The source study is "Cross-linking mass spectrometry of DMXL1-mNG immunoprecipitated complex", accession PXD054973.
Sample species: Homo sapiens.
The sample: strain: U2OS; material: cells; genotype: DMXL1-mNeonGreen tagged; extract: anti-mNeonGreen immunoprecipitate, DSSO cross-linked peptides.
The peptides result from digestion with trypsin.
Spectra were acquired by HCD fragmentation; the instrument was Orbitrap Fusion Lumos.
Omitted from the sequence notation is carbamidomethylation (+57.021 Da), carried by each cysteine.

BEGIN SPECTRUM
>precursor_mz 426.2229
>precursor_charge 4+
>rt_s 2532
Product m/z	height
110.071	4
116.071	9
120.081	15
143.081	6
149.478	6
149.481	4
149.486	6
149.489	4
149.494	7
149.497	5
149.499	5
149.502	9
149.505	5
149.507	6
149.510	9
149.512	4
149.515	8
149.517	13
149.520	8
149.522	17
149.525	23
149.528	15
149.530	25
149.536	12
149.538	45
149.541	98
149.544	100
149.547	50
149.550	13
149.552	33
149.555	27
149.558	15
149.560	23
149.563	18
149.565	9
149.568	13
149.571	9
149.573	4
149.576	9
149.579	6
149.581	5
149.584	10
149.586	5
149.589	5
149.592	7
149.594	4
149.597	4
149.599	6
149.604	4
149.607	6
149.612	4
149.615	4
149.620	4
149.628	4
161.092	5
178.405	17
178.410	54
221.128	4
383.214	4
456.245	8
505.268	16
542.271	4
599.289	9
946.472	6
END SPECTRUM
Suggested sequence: STFGLLHTFVSEHAR [45%]
Neutral mass: 1700.862 Da
Identified fragments: 383.214 y(3), 599.289 y(5), 946.472 y(8), 542.271 y(9)^2+, 456.245 y(12)^3+, 505.268 y(13)^3+, 161.092 a(2), 110.071 immonium H, 120.081 immonium F